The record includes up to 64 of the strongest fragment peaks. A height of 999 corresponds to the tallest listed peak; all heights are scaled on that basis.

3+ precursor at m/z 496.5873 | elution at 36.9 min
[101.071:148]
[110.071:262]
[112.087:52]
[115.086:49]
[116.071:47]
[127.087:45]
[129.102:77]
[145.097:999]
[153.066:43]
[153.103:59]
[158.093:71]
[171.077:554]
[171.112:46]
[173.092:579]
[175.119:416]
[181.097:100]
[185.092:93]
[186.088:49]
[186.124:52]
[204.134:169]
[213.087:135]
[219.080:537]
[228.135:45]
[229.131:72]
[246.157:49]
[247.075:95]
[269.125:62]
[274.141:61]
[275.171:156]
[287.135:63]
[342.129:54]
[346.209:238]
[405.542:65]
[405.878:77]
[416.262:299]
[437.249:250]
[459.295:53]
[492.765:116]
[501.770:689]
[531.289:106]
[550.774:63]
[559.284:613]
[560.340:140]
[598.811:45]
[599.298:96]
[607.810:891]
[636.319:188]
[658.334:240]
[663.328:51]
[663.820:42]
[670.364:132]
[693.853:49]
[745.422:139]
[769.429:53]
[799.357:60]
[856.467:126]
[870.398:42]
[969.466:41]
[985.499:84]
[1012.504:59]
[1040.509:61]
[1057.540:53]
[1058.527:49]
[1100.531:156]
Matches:
  TATPDESVRDAVAR: very high, 99%
Elemental formula: C60H102N20O24
Precursor error: +1.7 ppm
Matched intensity: 64%
Bonds covered: 10 of 13
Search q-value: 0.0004
Protein: CBS domain-containing protein (FQA18_03875, A0A558GDP7)
Position in protein: 212-225
Taxon: Haloferax volcanii
Measured neutral mass: 1486.740 Da
Residues whose order the peaks leave open: S7-R9, A11-V12
Peak labels: y1 (175.119), y2 (246.157), y4 (416.262), y5 (531.289), y8 2+ (437.249), y9 2+ (501.770), y10 2+ (559.284), y11 2+ (607.810), y11 3+ (405.542), y12 2+ (658.334), y13 2+ (693.853), b2 (173.092), b3 (274.141), y1-NH3 (158.093), y2-NH3 (229.131), y6-NH3 (670.364), y7-NH3 (769.429), y8-NH3 (856.467), y9-NH3 (985.499), y9-H2O 2+ (492.765), y10-NH3 (1100.531), y10-NH3 2+ (550.774), y11-H2O 2+ (598.811), y11-NH3 2+ (599.298), a2 (145.097), int(AV) (171.112), int(PD-CO) (185.092), int(PD) (213.087), int(PDE) (342.129), imm(R-NH3) (112.087), y11 3+ iso1 (405.878)

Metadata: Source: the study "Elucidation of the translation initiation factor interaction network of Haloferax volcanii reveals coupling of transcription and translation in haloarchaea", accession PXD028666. The origin of the sample is Haloferax volcanii. Sample details: material: cytoplasmic extract, nickel affinity eluate; extract: His6-tag co-affinity isolation, tryptic digest. The proteins underwent trypsin digestion. Instrument = LTQ Orbitrap Velos; fragmentation = HCD.